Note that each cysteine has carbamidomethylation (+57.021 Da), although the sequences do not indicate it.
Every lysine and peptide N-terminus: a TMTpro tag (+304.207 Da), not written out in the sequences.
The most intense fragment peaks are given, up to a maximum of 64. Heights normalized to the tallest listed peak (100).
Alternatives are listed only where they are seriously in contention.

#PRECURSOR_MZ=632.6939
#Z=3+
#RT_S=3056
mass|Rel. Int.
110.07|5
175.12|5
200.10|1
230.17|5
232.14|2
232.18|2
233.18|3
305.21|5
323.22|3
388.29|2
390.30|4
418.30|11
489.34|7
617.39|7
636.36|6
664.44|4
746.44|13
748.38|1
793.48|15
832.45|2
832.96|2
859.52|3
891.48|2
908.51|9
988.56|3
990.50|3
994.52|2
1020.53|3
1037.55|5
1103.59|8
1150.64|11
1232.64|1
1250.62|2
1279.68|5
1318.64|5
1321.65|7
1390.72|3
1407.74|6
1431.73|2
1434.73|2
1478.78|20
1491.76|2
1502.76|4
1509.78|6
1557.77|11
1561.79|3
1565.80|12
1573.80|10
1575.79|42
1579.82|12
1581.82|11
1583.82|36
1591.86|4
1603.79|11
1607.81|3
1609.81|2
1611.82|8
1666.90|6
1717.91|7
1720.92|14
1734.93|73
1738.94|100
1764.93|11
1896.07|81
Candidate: LAQELEDEKGR
Reliability: very high, 99%
Modified residues: only the fixed ones; Molecular formula: C69[13C]14H140N18[15N]4O27; Mass error: -0.6 ppm; Matched intensity: 35%; Backbone bonds with an ion: 10 of 10; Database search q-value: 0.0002; Protein match: Phosphoacetylglucosamine mutase (Pgm3, A6I1U8); Position in protein: 390-400; Residues whose order the peaks leave open: none
Ion assignments: 1896.07 is parent, 1478.78 is y10, 793.48 is y4, 746.44 is b4, 418.30 is b1, 1150.64 is y7, 908.51 is y5, 1103.59 is b7, 489.34 is b2, 617.39 is b3, 1407.74 is y9, 1279.68 is y8, 305.21 is whole tag, 175.12 is y1, 1037.55 is y6, 664.44 is y3, 390.30 is a1, 859.52 is b5, 1390.72 is y9-NH3, 988.56 is b6, 1020.53 is y6-NH3, 232.14 is y2, 891.48 is y5-NH3, 1232.64 is b8

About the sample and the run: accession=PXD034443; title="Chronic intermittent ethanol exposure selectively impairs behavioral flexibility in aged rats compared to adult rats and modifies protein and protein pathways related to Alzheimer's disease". Taxonomy: Rattus norvegicus. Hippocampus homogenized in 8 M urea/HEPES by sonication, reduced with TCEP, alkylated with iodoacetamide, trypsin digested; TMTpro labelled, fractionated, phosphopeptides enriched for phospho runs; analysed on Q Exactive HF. Sample details: material: hippocampus; time: aged (70 weeks old at start); tmt mix: ethanol gavage and water gavage rats; fraction: 20. The digest was prepared with trypsin. Source instrument: Q Exactive HF.